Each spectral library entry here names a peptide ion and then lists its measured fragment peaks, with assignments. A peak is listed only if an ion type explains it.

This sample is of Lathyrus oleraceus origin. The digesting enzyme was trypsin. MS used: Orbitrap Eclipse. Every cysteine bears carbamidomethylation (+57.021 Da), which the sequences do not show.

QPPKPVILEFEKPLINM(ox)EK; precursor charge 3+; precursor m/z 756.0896
120.080;11 immonium F
129.102;55 y1-H2O
197.128;8 int PV
198.124;6 a2
208.108;40 b2-H2O
209.092;10 b2-NH3
226.155;38 int PK
306.145;39 b3-NH3
310.213;9 int PVI
430.732;11 y7 2+
494.780;10 y8 2+
537.236;12 y4
552.341;10 int PVILE
630.363;8 b6-NH3
650.324;10 y5
694.905;7 b12-H2O 2+
699.410;6 y6-CH4SO
743.449;17 b7-NH3
750.089;36 precursor-H2O 3+
750.420;100 precursor-NH3 3+
763.405;6 y6
796.460;42 y7-CH4SO
856.531;9 b8-NH3
860.459;93 y7
876.504;18 y15-CH4SO 2+
908.505;40 y15 2+
924.555;9 y8-CH4SO
985.581;15 b9-NH3
988.555;14 y8
989.081;12 y17-CH4SO 2+
989.575;20 y17-CH4SO 2+ iso1
1021.081;30 y17 2+
1053.602;12 y9-CH4SO
1117.596;9 y9
1132.652;7 b10-NH3
1260.704;10 b11-H2O
1261.694;19 b11-NH3
1264.669;7 y10
Probability: 0.99

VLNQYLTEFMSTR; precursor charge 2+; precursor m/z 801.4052
120.081;9 immonium F
136.075;8 immonium Y
175.119;9 y1
185.165;26 a2
213.160;18 b2
215.141;4 int LT
228.135;10 int LN
243.108;23 int NQ
276.167;6 y2
292.131;5 int QY
327.202;10 b3
356.192;9 int LNQ
363.198;12 y3
406.172;14 int NQY
455.264;11 b4
494.241;11 y4
519.257;5 int LNQY
618.325;18 b5
641.309;26 y5
731.411;5 b6
770.354;28 y6
871.399;88 y7
984.482;100 y8
1147.548;81 y9
1275.605;25 y10
1372.615;5 y11-NH3
1389.649;26 y11
Probability: 0.99